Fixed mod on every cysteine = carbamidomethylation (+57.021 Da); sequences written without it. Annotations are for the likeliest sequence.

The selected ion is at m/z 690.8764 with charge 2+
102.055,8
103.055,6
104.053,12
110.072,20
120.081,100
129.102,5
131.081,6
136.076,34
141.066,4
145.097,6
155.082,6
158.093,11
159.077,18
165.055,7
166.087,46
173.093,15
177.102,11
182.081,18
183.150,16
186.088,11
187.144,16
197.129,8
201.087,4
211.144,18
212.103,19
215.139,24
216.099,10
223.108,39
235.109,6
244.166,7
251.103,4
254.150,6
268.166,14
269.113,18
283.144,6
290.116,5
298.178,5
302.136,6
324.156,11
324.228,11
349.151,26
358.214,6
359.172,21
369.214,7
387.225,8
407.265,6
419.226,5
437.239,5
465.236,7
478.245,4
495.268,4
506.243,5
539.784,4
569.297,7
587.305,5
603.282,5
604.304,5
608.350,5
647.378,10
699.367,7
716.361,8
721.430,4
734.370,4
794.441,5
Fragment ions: 166.087 -> y1 +F, 223.108 -> y2 +G, 324.156 -> y3 +T, 437.239 -> y4 +L, 647.378 -> y6 +PI, 794.441 -> y7 +F, 173.093 -> b2 +AT, 387.225 -> b4 +IT, 587.305 -> b6 +AE, 734.370 -> b7 +F, 419.226 -> y4-H2O, 155.082 -> b2-H2O, 268.166 -> b3-H2O, 369.214 -> b4-H2O, 569.297 -> b6-H2O, 716.361 -> b7-H2O, 145.097 -> a2, 302.136 -> internal TAE, 324.228 -> internal PIL, 358.214 -> internal FPI, 102.055 -> imm(E), 120.081 -> imm(F)
Best match: ATITAEFPILTGF (prob. 99%)
Modified residues: none
Chemical formula: C66H101N13O19
Calculated mass: 1379.7337 Da
Bond coverage: 8 of 12
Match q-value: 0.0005

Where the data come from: Protein digestion was performed with trypsin. Fragmentation = HCD.